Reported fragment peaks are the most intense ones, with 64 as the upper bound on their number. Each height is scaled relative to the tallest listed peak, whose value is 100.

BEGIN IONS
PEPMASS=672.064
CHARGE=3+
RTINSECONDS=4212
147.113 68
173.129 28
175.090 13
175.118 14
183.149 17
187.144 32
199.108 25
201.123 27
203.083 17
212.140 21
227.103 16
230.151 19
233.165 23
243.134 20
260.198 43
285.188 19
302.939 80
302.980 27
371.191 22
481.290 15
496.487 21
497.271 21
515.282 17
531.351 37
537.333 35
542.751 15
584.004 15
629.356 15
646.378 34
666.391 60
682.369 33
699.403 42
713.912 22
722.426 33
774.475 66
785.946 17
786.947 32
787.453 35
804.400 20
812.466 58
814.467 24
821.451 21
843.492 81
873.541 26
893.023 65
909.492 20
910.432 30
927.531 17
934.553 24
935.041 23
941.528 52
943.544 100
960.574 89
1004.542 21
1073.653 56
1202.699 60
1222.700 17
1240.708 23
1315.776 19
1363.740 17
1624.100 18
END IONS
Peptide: KTVLEQLELSVKDGTILK, 99%
Modified residues: none
Chemical formula: C90H160N22O29
Theoretical neutral mass: 2013.1722 Da
Bond coverage: 16 of 17
Source protein: Histone acetyltransferase KAT6A (KAT6A, Q92794)
Protein's organism: Homo sapiens
Precursor neutral mass: 2013.170 Da
Ions assigned:
| m/z | ion |
|---|---|
| 147.11 | y1 |
| 260.20 | y2 |
| 187.14 | y3^2 |
| 531.35 | y5 |
| 646.38 | y6 |
| 774.48 | y7 |
| 873.54 | y8 |
| 960.57 | y9 |
| 1073.65 | y10 |
| 537.33 | y10^2 |
| 1202.70 | y11 |
| 1315.78 | y12 |
| 722.43 | y13^2 |
| 786.95 | y14^2 |
| 843.49 | y15^2 |
| 893.02 | y16^2 |
| 943.54 | y17^2 |
| 230.15 | b2 |
| 699.40 | b6 |
| 941.53 | b8 |
| 1240.71 | b11 |
| 821.45 | b15^2 |
| 934.55 | b17^2 |
| 629.36 | y6-17 |
| 713.91 | y13-17^2 |
| 935.04 | y17-17^2 |
| 212.14 | b2-18 |
| 682.37 | b6-17 |
| 1222.70 | b11-18 |
| 812.47 | b15-18^2 |
| 666.39 | parent-17^3 |
| 173.13 | int. TV-28 |
| 201.12 | int. TV |
| 243.13 | int. LE |
| 371.19 | int. LEQ |
| 787.45 | y14^2 M+1 |

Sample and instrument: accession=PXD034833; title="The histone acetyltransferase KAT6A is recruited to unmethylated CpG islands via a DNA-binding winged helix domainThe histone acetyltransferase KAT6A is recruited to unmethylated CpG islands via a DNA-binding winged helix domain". Taxon: Homo sapiens. Conditions of this sample: strain: HEK293; material: cells; extract: FLAG immunoprecipitation. Enzyme: trypsin. How were the spectra acquired? On Q Exactive HF, using HCD.